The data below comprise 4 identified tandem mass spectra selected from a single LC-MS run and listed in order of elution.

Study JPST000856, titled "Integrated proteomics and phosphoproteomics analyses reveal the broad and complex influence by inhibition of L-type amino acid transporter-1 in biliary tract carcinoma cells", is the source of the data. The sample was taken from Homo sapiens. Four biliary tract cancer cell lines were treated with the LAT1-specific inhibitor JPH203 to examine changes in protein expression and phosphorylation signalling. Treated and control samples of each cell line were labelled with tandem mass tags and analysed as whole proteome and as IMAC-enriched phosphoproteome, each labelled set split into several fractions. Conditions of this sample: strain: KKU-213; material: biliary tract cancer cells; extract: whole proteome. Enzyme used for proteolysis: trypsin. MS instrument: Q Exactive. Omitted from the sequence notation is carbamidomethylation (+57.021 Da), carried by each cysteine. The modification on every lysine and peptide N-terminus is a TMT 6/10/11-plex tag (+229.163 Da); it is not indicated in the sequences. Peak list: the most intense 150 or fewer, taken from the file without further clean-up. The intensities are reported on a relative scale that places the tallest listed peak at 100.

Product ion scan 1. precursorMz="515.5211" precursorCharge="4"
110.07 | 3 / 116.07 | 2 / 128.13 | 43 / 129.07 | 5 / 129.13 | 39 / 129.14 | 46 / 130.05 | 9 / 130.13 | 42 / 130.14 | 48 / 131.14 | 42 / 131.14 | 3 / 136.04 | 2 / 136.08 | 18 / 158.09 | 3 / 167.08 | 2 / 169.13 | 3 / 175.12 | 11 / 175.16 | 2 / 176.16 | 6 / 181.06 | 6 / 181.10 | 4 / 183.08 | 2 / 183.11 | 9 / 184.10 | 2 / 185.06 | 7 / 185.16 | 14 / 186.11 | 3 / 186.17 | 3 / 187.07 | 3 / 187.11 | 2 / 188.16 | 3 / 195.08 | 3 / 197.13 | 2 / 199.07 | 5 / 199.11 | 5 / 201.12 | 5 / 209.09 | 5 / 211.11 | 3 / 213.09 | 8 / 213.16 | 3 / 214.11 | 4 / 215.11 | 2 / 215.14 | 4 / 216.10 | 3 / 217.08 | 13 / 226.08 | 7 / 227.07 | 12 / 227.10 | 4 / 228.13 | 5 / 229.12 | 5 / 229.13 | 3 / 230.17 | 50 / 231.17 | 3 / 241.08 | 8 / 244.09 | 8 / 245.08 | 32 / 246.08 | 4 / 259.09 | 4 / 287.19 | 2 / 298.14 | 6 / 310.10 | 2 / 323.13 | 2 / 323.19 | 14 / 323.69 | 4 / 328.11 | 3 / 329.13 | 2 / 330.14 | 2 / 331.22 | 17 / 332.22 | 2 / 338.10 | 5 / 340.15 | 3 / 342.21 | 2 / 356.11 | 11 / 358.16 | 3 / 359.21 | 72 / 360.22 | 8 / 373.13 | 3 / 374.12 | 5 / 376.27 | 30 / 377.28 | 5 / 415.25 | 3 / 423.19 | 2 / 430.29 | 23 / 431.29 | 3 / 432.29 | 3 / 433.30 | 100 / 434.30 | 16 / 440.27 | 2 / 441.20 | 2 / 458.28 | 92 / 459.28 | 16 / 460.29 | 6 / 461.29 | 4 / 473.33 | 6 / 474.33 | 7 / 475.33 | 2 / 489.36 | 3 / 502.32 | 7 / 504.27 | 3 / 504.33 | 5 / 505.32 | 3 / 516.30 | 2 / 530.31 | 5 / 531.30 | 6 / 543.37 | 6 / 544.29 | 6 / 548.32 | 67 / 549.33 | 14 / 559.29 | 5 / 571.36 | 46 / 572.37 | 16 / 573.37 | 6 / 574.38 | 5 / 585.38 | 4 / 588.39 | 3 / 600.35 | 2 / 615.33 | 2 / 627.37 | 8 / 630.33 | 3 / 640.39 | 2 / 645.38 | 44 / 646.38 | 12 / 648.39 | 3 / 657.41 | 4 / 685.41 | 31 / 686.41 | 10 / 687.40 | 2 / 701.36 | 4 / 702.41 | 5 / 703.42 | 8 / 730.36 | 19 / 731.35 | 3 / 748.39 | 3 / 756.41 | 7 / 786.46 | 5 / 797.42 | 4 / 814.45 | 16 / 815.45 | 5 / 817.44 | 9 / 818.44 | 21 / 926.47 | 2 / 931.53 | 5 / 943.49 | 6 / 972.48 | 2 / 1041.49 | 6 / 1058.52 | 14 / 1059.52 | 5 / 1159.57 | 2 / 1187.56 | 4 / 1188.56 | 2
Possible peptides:
1) EVLNEEDEVQPN(+0.98)GK | fairly high, 90%
Labelled peaks: 128.13: tag reporter, 129.13: tag reporter, 129.14: tag reporter, 130.13: tag reporter, 130.14: tag reporter, 131.14: tag reporter, 131.14: tag reporter, 185.16: int VL-CO, 186.17: int VL-CO 13C, 201.12: int EV-CO, 211.11: int EV-H2O, 213.09: int PN(+0.98), 213.16: int VL, 216.10: int NE-CO, 217.08: int ED-CO, 226.08: int NE-H2O, 227.07: int ED-H2O, 228.13: int LN, 229.12: int EV, 230.17: tag ion, 231.17: tag ion 13C, 241.08: int EE-H2O, 244.09: int NE, 245.08: int ED, 246.08: int ED 13C, 259.09: int EE, 323.19: y4²⁺, 323.69: y4²⁺ 13C, 331.22: a1, 332.22: a1 13C, 356.11: int EED-H2O, 359.21: b1, 360.22: b1 13C, 373.13: int NEE, 374.12: int EED, 376.27: y1, 377.28: y1 13C, 430.29: a2, 431.29: a2 13C, 433.30: y2, 434.30: y2 13C, 440.27: b2-H2O, 458.28: b2, 459.28: b2 13C, 460.29: b2 13C2, 530.31: y3-H2O, 531.30: y3-NH3, 543.37: a3, 548.32: y3, 549.33: y3 13C, 571.36: b3, 572.37: b3 13C, 573.37: b3 13C2, 574.38: b3 13C3, 627.37: y4-H2O, 645.38: y4, 646.38: y4 13C, 657.41: a4, 685.41: b4, 686.41: b4 13C, 756.41: y5-NH3, 786.46: a5, 797.42: b5-NH3, 814.45: b5, 815.45: b5 13C, 926.47: b6-NH3, 943.49: b6, 1041.49: b7-NH3, 1058.52: b7, 1059.52: b7 13C, 1159.57: a8, 1187.56: b8, 1188.56: b8 13C

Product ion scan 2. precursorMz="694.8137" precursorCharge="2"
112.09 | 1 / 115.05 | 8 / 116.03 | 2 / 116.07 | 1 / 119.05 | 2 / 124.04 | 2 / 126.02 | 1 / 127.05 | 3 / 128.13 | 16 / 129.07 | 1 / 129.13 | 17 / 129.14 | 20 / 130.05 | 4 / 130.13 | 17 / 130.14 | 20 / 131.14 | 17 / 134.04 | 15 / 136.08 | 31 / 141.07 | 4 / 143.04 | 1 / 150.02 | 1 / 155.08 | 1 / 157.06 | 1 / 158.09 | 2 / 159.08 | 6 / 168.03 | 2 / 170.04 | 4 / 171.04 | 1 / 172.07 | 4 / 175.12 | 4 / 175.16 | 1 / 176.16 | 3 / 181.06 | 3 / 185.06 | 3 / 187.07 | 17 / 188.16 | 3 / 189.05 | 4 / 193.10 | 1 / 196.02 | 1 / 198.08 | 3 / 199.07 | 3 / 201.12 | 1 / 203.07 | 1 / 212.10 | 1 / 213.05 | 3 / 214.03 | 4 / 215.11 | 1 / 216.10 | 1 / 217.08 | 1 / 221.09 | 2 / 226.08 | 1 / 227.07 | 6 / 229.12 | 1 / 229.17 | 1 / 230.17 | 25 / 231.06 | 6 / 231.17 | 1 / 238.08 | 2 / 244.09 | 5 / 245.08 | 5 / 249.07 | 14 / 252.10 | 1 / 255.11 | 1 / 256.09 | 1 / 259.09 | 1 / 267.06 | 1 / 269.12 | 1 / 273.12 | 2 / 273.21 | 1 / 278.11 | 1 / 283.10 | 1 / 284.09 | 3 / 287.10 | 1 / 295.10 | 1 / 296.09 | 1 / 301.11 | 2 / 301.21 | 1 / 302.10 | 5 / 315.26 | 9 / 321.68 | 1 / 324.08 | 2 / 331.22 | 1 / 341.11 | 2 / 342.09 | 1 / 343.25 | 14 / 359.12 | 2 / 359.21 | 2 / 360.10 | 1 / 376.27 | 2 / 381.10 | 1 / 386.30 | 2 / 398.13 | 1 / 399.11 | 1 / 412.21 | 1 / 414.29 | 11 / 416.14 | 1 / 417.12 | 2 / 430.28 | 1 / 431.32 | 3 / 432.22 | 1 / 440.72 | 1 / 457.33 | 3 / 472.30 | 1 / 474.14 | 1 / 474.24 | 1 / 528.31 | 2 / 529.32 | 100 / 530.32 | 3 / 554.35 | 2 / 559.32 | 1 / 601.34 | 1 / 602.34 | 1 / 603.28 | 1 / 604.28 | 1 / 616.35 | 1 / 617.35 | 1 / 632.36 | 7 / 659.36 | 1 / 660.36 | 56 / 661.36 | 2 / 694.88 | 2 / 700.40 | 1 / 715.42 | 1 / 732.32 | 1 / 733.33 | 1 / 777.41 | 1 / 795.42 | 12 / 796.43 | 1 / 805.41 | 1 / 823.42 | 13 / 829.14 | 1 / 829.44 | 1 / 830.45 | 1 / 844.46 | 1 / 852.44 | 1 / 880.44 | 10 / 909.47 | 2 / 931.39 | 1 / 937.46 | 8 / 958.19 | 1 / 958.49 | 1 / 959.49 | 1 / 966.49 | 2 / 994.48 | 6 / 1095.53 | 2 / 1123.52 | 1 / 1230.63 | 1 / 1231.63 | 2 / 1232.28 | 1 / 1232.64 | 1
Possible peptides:
1) LADMYGGGEED picked at isotope +3 | high, 99%
Labelled peaks: 115.05: int GG, 116.03: y1-H2O, 128.13: tag reporter, 129.13: tag reporter, 129.14: tag reporter, 130.13: tag reporter, 130.14: tag reporter, 131.14: tag reporter, 134.04: y1, 136.08: imm Y, 159.08: int AD-CO, 172.07: int GGG, 187.07: int AD, 193.10: int YG-CO, 221.09: int YG, 226.08: int GGE-H2O, 230.17: tag ion, 231.17: tag ion 13C, 244.09: int GGE, 245.08: y2-H2O, 259.09: int EE, 278.11: int YGG, 301.11: int GGGE, 315.26: a1, 343.25: b1, 386.30: a2, 414.29: b2, 529.32: b3, 530.32: b3 13C, 632.36: a4, 660.36: b4, 661.36: b4 13C, 795.42: a5, 796.43: a5 13C, 805.41: b5-H2O, 823.42: b5, 852.44: a6, 880.44: b6, 909.47: a7, 937.46: b7, 966.49: a8, 994.48: b8, 1095.53: a9, 1123.52: b9

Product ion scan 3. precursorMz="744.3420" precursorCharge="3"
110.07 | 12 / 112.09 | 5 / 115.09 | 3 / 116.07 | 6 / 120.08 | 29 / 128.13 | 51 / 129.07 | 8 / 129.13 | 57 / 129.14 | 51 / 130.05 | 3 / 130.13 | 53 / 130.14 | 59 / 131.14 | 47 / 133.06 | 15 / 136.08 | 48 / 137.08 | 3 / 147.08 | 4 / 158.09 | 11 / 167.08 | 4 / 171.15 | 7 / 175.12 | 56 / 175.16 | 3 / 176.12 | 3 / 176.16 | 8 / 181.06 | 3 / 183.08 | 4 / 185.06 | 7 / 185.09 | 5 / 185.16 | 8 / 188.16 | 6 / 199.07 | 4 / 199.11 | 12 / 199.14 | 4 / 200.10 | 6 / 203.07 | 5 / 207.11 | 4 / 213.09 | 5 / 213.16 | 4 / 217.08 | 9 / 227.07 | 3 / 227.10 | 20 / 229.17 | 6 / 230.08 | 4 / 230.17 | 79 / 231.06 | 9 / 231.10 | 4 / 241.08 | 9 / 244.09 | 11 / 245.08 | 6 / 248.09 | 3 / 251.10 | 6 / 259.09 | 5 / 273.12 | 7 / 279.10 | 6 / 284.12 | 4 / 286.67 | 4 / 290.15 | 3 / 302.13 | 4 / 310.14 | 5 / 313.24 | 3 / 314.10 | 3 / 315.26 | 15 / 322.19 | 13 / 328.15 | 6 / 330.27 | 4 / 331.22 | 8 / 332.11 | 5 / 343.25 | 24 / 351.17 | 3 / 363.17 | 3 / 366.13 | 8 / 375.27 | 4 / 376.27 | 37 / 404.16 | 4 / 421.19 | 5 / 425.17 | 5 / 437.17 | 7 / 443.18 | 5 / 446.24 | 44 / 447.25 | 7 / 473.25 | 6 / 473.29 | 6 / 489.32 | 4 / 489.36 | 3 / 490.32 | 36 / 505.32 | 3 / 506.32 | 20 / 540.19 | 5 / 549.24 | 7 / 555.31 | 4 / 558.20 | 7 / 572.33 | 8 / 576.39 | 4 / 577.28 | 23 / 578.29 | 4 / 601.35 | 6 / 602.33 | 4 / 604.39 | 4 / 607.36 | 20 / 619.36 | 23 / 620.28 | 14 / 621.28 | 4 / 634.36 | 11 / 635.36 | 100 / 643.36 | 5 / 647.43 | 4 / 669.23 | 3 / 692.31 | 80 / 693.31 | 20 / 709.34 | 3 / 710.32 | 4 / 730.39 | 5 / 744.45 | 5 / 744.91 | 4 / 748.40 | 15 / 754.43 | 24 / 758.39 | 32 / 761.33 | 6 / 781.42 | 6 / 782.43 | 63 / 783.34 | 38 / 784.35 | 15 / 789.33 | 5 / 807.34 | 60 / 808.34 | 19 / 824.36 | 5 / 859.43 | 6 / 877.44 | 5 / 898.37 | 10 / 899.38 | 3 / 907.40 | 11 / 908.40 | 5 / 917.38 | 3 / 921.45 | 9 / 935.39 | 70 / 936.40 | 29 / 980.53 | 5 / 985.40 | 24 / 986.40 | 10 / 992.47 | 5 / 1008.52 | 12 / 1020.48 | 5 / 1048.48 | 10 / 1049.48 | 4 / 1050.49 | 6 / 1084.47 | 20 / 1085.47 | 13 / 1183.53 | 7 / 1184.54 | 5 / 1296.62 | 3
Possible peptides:
1) TDMDN(+0.98)QIVVSDYAQMDR | high, 99%
Labelled peaks: 112.09: imm R-NH3, 128.13: tag reporter, 129.13: tag reporter, 129.14: tag reporter, 130.13: tag reporter, 130.14: tag reporter, 131.14: tag reporter, 136.08: imm Y, 137.08: imm Y 13C, 158.09: y1-NH3, 175.12: y1, 176.12: y1 13C, 230.17: tag ion, 273.12: y2-NH3, 290.15: y2, 302.13: y5-NH3²⁺, 331.22: b1, 363.17: int YAQ, 366.13: int SDY, 404.16: y3-NH3, 421.19: y3, 437.17: int SDYA, 446.24: b2, 447.25: b2 13C, 549.24: y4, 577.28: b3, 578.29: b3 13C, 620.28: y5, 621.28: y5 13C, 692.31: b4, 693.31: b4 13C, 783.34: y6, 784.35: y6 13C, 789.33: b5-H2O, 807.34: b5, 808.34: b5 13C, 898.37: y7, 899.38: y7 13C, 907.40: a6, 908.40: a6 13C, 917.38: b6-H2O, 935.39: b6, 936.40: b6 13C, 985.40: y8, 986.40: y8 13C, 1020.48: a7, 1048.48: b7, 1049.48: b7 13C, 1050.49: b7 13C2, 1084.47: y9, 1085.47: y9 13C, 1183.53: y10, 1184.54: y10 13C, 1296.62: y11

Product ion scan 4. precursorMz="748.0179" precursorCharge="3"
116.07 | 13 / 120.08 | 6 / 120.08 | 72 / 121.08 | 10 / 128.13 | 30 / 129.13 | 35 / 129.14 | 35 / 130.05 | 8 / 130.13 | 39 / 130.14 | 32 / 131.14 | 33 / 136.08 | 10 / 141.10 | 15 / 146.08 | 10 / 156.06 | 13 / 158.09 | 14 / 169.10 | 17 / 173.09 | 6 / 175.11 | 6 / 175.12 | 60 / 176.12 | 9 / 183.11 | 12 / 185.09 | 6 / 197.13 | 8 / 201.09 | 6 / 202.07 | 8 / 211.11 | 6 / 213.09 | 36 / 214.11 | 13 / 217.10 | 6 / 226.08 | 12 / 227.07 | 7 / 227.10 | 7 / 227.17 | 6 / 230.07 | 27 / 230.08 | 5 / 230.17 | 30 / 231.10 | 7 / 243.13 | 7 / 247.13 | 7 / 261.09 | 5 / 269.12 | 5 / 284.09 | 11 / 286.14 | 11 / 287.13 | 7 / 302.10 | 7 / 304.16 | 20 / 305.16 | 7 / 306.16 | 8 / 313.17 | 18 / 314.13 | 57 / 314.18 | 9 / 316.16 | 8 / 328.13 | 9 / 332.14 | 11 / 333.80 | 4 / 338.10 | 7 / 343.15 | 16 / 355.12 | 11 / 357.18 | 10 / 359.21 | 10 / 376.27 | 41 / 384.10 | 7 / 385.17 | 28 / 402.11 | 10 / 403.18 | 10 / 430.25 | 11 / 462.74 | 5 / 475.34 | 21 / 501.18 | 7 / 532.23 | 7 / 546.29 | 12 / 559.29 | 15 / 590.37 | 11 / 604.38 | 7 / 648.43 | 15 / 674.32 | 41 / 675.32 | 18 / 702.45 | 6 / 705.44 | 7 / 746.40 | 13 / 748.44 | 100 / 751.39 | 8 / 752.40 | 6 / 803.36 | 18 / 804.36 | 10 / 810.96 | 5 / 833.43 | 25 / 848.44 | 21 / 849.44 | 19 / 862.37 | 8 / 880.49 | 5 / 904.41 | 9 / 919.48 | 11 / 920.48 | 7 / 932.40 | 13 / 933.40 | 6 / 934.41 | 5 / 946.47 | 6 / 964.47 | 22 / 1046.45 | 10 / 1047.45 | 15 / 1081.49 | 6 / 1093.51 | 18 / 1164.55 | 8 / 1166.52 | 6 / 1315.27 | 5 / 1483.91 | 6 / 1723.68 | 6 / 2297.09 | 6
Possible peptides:
1) EAEDEENFEAPAFLNMR picked at isotope +1 | high, 99%
Labelled peaks: 120.08: imm F, 121.08: imm F 13C, 128.13: tag reporter, 129.13: tag reporter, 129.14: tag reporter, 130.13: tag reporter, 130.14: tag reporter, 131.14: tag reporter, 158.09: y1-NH3, 175.12: y1, 176.12: y1 13C, 230.17: tag ion, 306.16: y2, 316.16: int PAF, 359.21: b1, 403.18: y3-NH3, 430.25: b2, 559.29: b3, 674.32: b4, 675.32: b4 13C, 751.39: y6, 752.40: y6 13C, 803.36: b5, 804.36: b5 13C, 848.44: y7, 849.44: y7 13C, 904.41: a6, 919.48: y8, 920.48: y8 13C, 932.40: b6, 933.40: b6 13C, 934.41: b6 13C2, 1046.45: b7, 1047.45: b7 13C